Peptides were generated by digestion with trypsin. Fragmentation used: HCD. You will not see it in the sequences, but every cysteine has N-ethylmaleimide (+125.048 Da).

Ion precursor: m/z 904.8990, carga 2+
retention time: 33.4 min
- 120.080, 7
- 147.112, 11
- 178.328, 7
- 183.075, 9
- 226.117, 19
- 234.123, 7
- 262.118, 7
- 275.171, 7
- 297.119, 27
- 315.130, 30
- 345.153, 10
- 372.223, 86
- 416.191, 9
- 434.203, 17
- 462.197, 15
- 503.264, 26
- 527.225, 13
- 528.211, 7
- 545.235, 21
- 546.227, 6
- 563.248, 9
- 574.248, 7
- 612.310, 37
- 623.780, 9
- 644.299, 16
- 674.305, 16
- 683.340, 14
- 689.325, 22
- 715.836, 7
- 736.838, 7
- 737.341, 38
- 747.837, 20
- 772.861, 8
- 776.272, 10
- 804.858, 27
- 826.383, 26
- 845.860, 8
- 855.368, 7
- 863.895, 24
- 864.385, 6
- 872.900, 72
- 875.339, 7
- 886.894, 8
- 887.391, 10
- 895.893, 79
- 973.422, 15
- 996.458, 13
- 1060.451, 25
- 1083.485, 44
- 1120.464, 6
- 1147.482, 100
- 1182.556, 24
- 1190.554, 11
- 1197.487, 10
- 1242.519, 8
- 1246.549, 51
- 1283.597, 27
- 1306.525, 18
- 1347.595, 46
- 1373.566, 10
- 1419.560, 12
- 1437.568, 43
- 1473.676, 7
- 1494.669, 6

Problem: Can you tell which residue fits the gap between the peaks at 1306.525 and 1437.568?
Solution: Between the peaks lies a gap of 131.043, matching methionine (M), for which the residue mass is 131.040.

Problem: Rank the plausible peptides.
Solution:
* EANFTVSSM[Oxidation]HGEMPQK	near certain

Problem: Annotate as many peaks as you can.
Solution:
ion	m/z
imm F	120.080
y1	147.112
b2-18	183.075
int. PQ	226.117
int. NF-28	234.123
int. NF	262.118
y2	275.171
b3-18	297.119
b3	315.130
y3	372.223
a4	434.203
b4	462.197
y4	503.264
b5-18	545.235
b5	563.248
y10(2+)	574.248
y11(2+)	623.780
b6-18	644.299
y12(2+)	674.305
y6	689.325
y13-64(2+)	715.836
y13(2+)	747.837
y14-64(2+)	772.861
y14(2+)	804.858
y7	826.383
prec-64(2+)	872.900
prec-18(2+)	895.893
y8	973.422
y9-64	996.458
y9	1060.451
y10-64	1083.485
b10	1120.464
y10	1147.482
y11-64	1182.556
y11	1246.549
y12-64	1283.597
b12	1306.525
y12	1347.595
b13-64	1373.566
b13-18	1419.560
b13	1437.568
y13	1494.669

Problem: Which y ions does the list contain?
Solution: y1, y2, y3, y4, y6, y7, y8, y9, y10, y11, y12, y13 and y14.